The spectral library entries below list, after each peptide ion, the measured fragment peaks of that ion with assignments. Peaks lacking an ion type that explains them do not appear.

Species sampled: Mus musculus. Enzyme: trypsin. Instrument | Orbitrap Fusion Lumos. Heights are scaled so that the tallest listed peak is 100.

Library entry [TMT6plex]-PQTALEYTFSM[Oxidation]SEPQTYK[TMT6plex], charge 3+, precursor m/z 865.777
120.081 = 37 = immonium F
136.076 = 46 = immonium Y
198.124 = 8 = internal PQ-CO
217.064 = 5 = internal SM[Oxidation]-H2O
226.119 = 19 = internal PQ
230.171 = 100 = intact tag
235.075 = 13 = internal SM[Oxidation]
247.108 = 7 = internal YT-H2O
265.119 = 5 = internal YT
309.157 = 5 = internal PQT-H2O
327.167 = 8 = internal PQT
375.722 = 5 = y4-H2O++
376.276 = 64 = y1+
427.287 = 5 = a2+
455.282 = 16 = b2+
528.334 = 5 = a3+
539.340 = 30 = y2+
556.330 = 22 = b3+
599.373 = 7 = a4+
627.367 = 57 = b4+
640.388 = 41 = y3+
712.456 = 7 = a5+
740.452 = 43 = b5+
751.420 = 7 = y4-NH3+
768.446 = 9 = y4+
841.498 = 10 = a6+
869.494 = 78 = b6+
1004.562 = 5 = a7+
1032.558 = 21 = b7+
1115.593 = 10 = b8-H2O+
1133.604 = 12 = b8+
1134.608 = 14 = b8+ isotope
Estimated confidence: 0.90
Competing matches: [TMT6plex]-PQTALEYTFSMSEP[Oxidation]QTYK[TMT6plex] - 0.10

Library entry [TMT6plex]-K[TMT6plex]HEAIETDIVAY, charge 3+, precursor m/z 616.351
136.076 = 13 = immonium Y
182.082 = 16 = y1+
230.171 = 28 = intact tag
253.119 = 6 = y2+
362.748 = 3 = b2++
427.269 = 13 = b3++
462.788 = 21 = b4++
519.330 = 15 = b5++
583.851 = 15 = b6++
587.429 = 4 = b1+
625.370 = 5 = b7-H2O++
634.375 = 6 = b7++
682.883 = 6 = b8-H2O++
691.889 = 100 = b8++
748.432 = 3 = b9++
Estimated confidence: 0.99

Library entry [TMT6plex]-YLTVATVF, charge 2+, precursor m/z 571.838
120.081 = 30 = immonium F
136.076 = 6 = immonium Y
155.082 = 11 = internal AT-H2O
166.087 = 19 = y1+
173.092 = 4 = internal AT
173.129 = 17 = internal TV-CO
183.113 = 2 = internal TV-H2O
201.124 = 4 = internal TV
230.171 = 36 = intact tag
265.155 = 6 = y2+
365.240 = 8 = a1+
393.235 = 33 = b1+
478.324 = 6 = a2+
506.319 = 38 = b2+
579.372 = 6 = a3+
589.356 = 39 = b3-H2O+
607.367 = 100 = b3+
678.440 = 10 = a4+
688.425 = 20 = b4-H2O+
706.435 = 65 = b4+
749.477 = 4 = a5+
777.473 = 51 = b5+
850.524 = 5 = a6+
860.509 = 45 = b6-H2O+
878.520 = 9 = b6+
Estimated confidence: 0.99